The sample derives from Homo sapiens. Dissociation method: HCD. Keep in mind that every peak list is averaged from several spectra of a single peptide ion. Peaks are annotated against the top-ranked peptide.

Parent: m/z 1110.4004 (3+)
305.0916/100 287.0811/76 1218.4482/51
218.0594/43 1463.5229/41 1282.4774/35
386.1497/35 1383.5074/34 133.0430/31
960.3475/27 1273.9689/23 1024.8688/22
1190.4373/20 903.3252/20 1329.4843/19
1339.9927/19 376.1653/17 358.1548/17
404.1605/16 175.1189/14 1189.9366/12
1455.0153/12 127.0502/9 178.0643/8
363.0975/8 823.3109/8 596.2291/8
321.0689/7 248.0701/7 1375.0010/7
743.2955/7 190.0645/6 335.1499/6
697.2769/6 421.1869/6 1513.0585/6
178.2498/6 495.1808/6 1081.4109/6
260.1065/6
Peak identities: 175.12 y1 | 335.15 y2 | 495.18 y3 | 596.23 y4 | 697.28 y5 | 1329.48 y10 | 743.30 y11++ | 823.31 y12++ | 903.33 y13++ | 960.35 y14++ | 1024.87 y15++ | 1081.41 y16++ | 1189.94 y18++ | 1218.45 y19++ | 1282.48 y20++ | 1339.99 y21++ | 1383.51 y22++ | 1463.52 y23++ | 1513.06 y24++ | 218.06 b2 | 305.09 b3 | 404.16 b4 | 1273.97 y20-NH3++ | 1375.00 y22-NH3++ | 1455.02 y23-NH3++ | 287.08 b3-H2O | 386.15 b4-H2O | 133.04 a1 | 190.06 a2 | 376.17 a4 | 248.07 internal-C(cam)S | 260.11 internal-VC(cam) | 321.07 internal-C(cam)C(cam) | 363.10 internal-C(cam)SD | 1190.44 y18++ isotope
Sequence: C(cam)GSVC(cam)SDQGC(cam)GLENC(cam)C(cam)RPSC(cam)C(cam)QTTC(cam)C(cam)R
Reliability: 0.99
Alternative assignments: none
Modifications: carbamidomethylation on C1, carbamidomethylation on C5, carbamidomethylation on C10, carbamidomethylation on C15, carbamidomethylation on C16, carbamidomethylation on C20, carbamidomethylation on C21, carbamidomethylation on C25 and carbamidomethylation on C26
Molecular formula: C119H197N45O49S9
Monoisotopic mass: 3328.1793 Da
Explained intensity: 94%
Backbone bonds with an ion: 20 of 26
Residues whose order the peaks leave open: C1-G2, C10-G11, P18-Q22